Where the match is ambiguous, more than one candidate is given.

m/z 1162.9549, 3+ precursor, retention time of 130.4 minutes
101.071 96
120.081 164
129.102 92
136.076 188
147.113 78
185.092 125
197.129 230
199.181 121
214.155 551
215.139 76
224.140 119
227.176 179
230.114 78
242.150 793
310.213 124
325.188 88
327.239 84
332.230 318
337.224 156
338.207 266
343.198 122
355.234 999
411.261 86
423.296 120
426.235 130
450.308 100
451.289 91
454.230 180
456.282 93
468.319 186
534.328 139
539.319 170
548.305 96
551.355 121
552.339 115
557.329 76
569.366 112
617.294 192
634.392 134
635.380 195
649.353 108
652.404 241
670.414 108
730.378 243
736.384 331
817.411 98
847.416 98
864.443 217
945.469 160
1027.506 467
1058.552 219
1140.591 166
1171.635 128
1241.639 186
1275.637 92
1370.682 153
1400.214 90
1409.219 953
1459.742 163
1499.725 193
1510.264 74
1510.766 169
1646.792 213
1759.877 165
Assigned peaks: none
Leading candidate: none found

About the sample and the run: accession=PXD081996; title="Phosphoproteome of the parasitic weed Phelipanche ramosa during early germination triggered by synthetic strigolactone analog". Sample details: organism: Phelipanche ramosa; material: seeds. The digesting enzyme was trypsin. Fragmentation by HCD; spectra measured on Orbitrap Exploris 240.